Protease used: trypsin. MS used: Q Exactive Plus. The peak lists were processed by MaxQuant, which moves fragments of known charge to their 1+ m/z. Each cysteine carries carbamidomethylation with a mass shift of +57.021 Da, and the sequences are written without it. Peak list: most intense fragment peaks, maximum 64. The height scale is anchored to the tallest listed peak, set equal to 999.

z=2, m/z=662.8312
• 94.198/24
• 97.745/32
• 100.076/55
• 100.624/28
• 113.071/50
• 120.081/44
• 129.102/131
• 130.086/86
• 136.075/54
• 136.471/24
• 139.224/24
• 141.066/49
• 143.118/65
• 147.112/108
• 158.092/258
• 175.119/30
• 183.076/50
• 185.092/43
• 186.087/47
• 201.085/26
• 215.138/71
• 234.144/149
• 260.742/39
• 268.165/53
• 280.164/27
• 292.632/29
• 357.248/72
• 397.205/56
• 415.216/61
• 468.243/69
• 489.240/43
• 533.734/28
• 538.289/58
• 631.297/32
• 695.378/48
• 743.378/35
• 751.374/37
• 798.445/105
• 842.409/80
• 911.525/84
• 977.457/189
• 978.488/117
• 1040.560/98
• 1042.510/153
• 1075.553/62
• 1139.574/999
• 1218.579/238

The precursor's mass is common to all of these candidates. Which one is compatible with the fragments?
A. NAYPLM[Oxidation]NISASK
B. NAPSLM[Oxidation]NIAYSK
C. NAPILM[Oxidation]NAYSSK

Answer: B
Ion matches (b and y): 4 for A, 9 for B and 5 for C.

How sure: high
Matched peaks: y1-H2O at 129.102, y1-NH3 at 130.086, immonium Y at 136.075, y1 at 147.112, a2 at 158.092, int PS at 185.092, b2 at 186.087, y2 at 234.144, y3 at 397.205, y4 at 468.243, y6 at 695.378, y7 at 842.409, y9 at 1042.510, y10 at 1139.574